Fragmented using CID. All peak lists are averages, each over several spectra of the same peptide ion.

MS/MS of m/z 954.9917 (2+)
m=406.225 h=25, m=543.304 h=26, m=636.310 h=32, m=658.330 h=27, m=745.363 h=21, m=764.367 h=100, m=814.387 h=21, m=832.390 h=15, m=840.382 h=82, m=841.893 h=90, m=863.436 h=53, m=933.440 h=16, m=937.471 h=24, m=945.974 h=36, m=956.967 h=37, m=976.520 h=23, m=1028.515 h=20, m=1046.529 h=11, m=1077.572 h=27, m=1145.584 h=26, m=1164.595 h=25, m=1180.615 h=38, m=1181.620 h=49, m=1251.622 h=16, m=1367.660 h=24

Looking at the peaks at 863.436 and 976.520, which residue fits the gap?
Observed difference: 113.084. Matching residue: leucine or isoleucine (L/I). Residue mass: 113.084.

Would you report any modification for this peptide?
The answer is no.

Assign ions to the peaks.
m/z 406.225: y4
m/z 636.310: y6
m/z 764.367: y7
m/z 863.436: y8
m/z 976.520: y9
m/z 1077.572: y10
m/z 1164.595: y11
m/z 1251.622: y12
m/z 841.893: y16^2+
m/z 543.304: b5
m/z 658.330: b6
m/z 745.363: b7
m/z 832.390: b8
m/z 933.440: b9
m/z 1046.529: b10
m/z 1145.584: b11
m/z 814.387: b8-H2O
m/z 1028.515: b10-H2O
m/z 945.974: parent-H2O^2+

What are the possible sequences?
{"LITSQDSSTLVQTEGTTK": "99%"}